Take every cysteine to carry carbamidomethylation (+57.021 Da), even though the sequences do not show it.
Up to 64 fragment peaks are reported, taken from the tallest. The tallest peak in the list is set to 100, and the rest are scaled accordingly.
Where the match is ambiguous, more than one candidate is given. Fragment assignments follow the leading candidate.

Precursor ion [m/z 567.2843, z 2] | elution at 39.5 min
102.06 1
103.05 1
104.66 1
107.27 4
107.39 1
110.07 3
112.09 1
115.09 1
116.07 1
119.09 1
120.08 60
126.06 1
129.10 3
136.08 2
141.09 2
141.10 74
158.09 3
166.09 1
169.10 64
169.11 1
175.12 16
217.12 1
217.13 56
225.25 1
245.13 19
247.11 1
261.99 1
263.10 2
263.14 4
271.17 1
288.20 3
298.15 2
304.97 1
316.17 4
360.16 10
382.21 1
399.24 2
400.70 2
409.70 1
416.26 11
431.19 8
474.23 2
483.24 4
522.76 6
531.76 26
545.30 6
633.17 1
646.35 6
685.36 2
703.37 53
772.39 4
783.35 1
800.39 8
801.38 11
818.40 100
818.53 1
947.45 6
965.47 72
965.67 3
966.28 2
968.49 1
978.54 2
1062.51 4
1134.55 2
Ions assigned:
* 112.09 = imm R-NH3
* 120.08 = imm F
* 141.10 = a2
* 158.09 = y1-NH3
* 169.10 = b2
* 175.12 = y1
* 217.13 = int. PF-CO
* 245.13 = int. PF
* 263.10 = int. FD
* 298.15 = b3-H2O
* 316.17 = b3
* 360.16 = int. PFD
* 400.70 = y8-H2O^2
* 409.70 = y8^2
* 431.19 = b4
* 474.23 = y9-H2O^2
* 483.24 = y9^2
* 522.76 = y10-H2O^2
* 531.76 = y10^2
* 703.37 = y7
* 800.39 = y8-H2O
* 801.38 = b8
* 818.40 = y8
* 947.45 = y9-H2O
* 965.47 = y9
* 1062.51 = y10
Proposed peptide: APFDSVSPSAR
Confidence: 0.75
Could also be: another sequence or form (prob. 0.25)

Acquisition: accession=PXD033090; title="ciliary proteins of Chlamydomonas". Origin (species): Chlamydomonas reinhardtii. Experimental condition: strain: 21gr (CC-1690, mt+); genotype: wild type; material: cilia. Digestion: trypsin. Instrument used: Q Exactive HF. Fragmentation used: HCD.